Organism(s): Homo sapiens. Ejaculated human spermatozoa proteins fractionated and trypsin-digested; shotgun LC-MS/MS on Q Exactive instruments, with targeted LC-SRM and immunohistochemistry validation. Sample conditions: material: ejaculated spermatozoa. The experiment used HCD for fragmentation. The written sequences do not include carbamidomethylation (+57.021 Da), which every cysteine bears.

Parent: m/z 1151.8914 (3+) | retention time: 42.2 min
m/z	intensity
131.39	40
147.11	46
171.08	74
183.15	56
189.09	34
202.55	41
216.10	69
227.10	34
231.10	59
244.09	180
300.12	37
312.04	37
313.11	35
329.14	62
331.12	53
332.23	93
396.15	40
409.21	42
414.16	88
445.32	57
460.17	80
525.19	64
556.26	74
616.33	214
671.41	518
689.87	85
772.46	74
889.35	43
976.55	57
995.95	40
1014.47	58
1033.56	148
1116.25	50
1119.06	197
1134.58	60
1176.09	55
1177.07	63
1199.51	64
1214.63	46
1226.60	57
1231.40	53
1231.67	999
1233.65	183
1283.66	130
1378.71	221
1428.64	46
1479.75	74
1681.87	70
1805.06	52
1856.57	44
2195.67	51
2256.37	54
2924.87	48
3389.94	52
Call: GDASTENDVLTNPISEETTTFPTGGFTPEIGKK
Confidence: almost certain
Alternatives: none found
Calculated mass: 3452.6471 Da
Cleavages seen: 16 of 32
Protein: Sperm equatorial segment protein 1 (SPESP1, Q6UW49)
Measured neutral mass: 3452.652 Da
Residues whose order the peaks leave open: G1-A3, T5-V9, P13-E17, P22-T23, G25-F26, P28-E29, G31-K32
Interpreted peaks:
131.39	40	?
147.11	46	y1
171.08	74	internal ST-H2O
183.15	56	?
189.09	34	internal ST
202.55	41	?
216.10	69	a3
227.10	34	internal PE
231.10	59	internal TE
244.09	180	b3
300.12	37	?
312.04	37	?
313.11	35	b4-H2O
329.14	62	internal NDV
331.12	53	b4
332.23	93	y3
396.15	40	?
409.21	42	?
414.16	88	b5-H2O
445.32	57	y4
460.17	80	internal TEND
525.19	64	?
556.26	74	internal PISEE
616.33	214	y12++
671.41	518	y6
689.87	85	y13++
772.46	74	y7
889.35	43	b9
976.55	57	y9
995.95	40	?
1014.47	58	?
1033.56	148	y10
1116.25	50	?
1119.06	197	y21++
1134.58	60	?
1176.09	55	y22++
1177.07	63	?
1199.51	64	b12-H2O
1214.63	46	y12-NH3
1226.60	57	y23++
1231.40	53	?
1231.67	999	y12
1233.65	183	?
1283.66	130	?
1378.71	221	?
1428.64	46	?
1479.75	74	?
1681.87	70	y16
1805.06	52	?
1856.57	44	?
2195.67	51	?
2256.37	54	?
2924.87	48	?
3389.94	52	?